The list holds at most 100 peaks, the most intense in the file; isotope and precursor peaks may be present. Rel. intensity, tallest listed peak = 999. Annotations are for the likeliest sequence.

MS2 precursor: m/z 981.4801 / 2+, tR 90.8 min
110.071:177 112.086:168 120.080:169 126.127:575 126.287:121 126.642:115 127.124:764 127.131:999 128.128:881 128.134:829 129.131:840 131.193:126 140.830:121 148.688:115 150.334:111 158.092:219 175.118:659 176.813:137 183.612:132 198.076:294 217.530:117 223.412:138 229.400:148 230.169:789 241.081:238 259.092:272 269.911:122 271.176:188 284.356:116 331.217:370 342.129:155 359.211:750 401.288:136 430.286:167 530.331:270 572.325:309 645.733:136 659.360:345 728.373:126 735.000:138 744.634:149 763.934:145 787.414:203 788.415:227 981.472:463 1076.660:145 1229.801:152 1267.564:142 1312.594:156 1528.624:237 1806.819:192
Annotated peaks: 175.118 = y1 +R | 401.288 = y3 +LL | 530.331 = y4 +E | 788.415 = y6 +EE | 359.211 = b1 +[+229.1629]-E | 572.325 = b3 +VN | 659.360 = b4 +S | 787.414 = b5 +Q | 158.092 = y1-NH3 | 271.176 = y2-NH3 | 331.217 = a1 | 430.286 = a2 | 241.081 = int EE-H2O | 259.092 = int EE | 112.086 = immonium R-NH3 | 230.169 = whole tag | 126.127 = tag reporter | 127.124 = tag reporter | 127.131 = tag reporter | 128.128 = tag reporter | 128.134 = tag reporter | 129.131 = tag reporter
Match: [+229.1629]-EVNSQEEEEEELLR (prob. 99%)
Chemical formula: C78[13C]4H133N20[15N]O34
Monoisotopic mass: 1960.9428 Da
Share of listed intensity explained: 69%
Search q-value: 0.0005
Protein: BRCA1-A complex subunit RAP80 (UIMC1, Q96RL1)
Taxon: Homo sapiens
Neutral mass: 1960.946 Da

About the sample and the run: Organism: Homo sapiens. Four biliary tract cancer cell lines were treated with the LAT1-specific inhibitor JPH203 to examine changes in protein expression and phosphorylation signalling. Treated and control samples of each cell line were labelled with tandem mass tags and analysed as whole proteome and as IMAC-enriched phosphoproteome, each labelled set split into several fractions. Conditions of this sample: strain: KKU-055; material: biliary tract cancer cells; extract: whole proteome. Digestion was done with trypsin. Measured on Q Exactive.